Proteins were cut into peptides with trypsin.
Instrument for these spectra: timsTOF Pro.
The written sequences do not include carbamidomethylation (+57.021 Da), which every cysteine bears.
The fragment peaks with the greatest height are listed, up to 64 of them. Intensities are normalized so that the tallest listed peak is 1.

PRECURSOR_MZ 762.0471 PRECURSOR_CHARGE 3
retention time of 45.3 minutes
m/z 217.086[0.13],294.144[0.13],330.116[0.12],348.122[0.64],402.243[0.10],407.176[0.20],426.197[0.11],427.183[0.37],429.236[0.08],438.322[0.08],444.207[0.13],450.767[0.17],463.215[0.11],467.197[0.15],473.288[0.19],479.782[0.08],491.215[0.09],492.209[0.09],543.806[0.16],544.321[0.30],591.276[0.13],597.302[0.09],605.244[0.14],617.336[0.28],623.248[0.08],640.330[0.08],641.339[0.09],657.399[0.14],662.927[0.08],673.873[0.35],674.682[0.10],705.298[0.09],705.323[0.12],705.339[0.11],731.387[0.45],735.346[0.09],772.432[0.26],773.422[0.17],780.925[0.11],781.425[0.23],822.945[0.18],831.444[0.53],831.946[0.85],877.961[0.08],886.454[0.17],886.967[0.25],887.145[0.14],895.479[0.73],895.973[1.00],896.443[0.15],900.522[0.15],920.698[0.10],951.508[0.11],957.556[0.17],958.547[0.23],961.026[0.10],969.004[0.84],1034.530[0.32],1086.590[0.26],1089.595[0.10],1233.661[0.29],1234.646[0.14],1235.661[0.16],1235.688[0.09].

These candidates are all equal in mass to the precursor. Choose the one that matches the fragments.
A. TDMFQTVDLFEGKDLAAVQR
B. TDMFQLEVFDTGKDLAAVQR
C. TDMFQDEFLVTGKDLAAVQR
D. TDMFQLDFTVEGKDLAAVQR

TDMFQTVDLFEGKDLAAVQR, labeled A.

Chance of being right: 0.99
What each peak is:
y3 402.243
y4 473.288
y5 544.321
y6 657.399
y7 772.432
y8 900.522
y8^2 450.767
y9 957.556
y10 1086.590
y10^2 543.806
y11 1233.661
y11^2 617.336
y12^2 673.873
y13^2 731.387
y14^2 780.925
y15^2 831.444
y16^2 895.479
y17^2 969.004
y18^2 1034.530
b2 217.086
b3 348.122
b5 623.248
y15-NH3^2 822.945
y16-H2O^2 886.454
y16-NH3^2 886.967
b3-H2O 330.116
b5-H2O 605.244
int(MFQ) 407.176
int(TVDL) 429.236
int(QTVD) 444.207
y15^2 M+1 831.946
y16^2 M+1 895.973